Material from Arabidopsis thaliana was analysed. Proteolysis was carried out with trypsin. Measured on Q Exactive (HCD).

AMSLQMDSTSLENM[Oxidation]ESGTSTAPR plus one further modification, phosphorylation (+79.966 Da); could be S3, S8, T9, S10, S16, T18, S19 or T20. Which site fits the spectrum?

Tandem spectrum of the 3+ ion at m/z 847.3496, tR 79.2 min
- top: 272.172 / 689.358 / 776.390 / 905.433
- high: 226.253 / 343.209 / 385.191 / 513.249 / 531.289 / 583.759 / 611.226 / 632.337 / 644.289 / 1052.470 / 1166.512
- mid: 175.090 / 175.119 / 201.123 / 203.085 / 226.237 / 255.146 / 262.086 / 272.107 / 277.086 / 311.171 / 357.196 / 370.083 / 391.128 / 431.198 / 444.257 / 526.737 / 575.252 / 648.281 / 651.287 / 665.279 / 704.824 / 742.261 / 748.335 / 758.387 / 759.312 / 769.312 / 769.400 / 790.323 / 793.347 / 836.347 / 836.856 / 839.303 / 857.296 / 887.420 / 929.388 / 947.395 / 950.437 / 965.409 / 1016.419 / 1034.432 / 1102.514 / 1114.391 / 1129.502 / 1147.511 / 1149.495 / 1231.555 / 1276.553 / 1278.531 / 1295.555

Assigned site S3: AMS[Phospho]LQMDSTSLENM[Oxidation]ESGTSTAPR. Modification at S3 explains b3 at 370.083, b5 at 611.226 and b7 at 857.296; modification at S8 does not. The observation of b3 at 370.083, b5 at 611.226 and b7 at 857.296 is consistent with S3 and inconsistent with T9. The evidence from b3 at 370.083, b5 at 611.226 and b7 at 857.296 fits S3 and not S10.

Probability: 0.99
Explained peaks: 175.119 y1 +R, 272.172 y2 +P, 343.209 y3 +A, 444.257 y4 +T, 531.289 y5 +S, 632.337 y6 +T, 689.358 y7 +G, 776.390 y8 +S, 905.433 y9 +E, 1052.470 y10 +M[Oxidation], 526.737 y10++, 1166.512 y11 +N, 583.759 y11++, 1295.555 y12 +E, 648.281 y12++, 704.824 y13++ +L, 748.335 y14++ +S, 965.409 y18++, 203.085 b2 +AM, 370.083 b3 +S[Phospho], 611.226 b5 +LQ, 742.261 b6 +M, 857.296 b7 +D, 255.146 y2-NH3, 887.420 y9-H2O, 1102.514 y11-CH4SO, 1231.555 y12-CH4SO, 1278.531 y12-NH3, 272.107 b3-H3PO4, 385.191 b4-H3PO4, 513.249 b5-H3PO4, 644.289 b6-H3PO4, 759.312 b7-H3PO4, 947.395 b9-H3PO4, 1034.432 b10-H3PO4, 1114.391 b10-H2O, 1147.511 b11-H3PO4, 1276.553 b12-H3PO4, 175.090 a2, 201.123 int(SL), 262.086 int(NM[Oxidation]), 277.086 int(M[Oxidation]E), 391.128 int(ENM[Oxidation])